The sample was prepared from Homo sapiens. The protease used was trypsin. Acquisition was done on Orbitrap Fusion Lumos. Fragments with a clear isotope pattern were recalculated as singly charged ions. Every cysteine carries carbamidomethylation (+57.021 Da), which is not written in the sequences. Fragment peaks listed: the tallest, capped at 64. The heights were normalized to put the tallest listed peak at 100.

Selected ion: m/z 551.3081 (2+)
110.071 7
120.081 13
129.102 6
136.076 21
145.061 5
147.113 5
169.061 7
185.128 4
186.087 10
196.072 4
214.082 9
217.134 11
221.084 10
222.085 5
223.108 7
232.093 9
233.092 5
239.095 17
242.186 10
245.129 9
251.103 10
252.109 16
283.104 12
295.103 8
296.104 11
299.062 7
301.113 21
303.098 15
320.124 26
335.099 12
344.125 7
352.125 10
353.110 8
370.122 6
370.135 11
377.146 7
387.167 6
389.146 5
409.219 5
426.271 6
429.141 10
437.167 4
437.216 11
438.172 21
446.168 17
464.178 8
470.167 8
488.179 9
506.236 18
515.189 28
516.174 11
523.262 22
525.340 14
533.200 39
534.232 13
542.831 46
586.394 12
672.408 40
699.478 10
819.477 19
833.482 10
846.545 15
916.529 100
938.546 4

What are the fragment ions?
{"y1 +R[Label:13C(6)15N(4)]": 185.128, "y3 +LQ": 426.271, "y4 +V": 525.340, "y5 +F": 672.408, "y6 +F": 819.477, "y7 +P": 916.529, "b2 +AN": 186.087, "b2-NH3": 169.061, "Imm-F": 120.081}

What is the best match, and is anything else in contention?
1. ANPFFVLQR[Label:13C(6)15N(4)] | 99%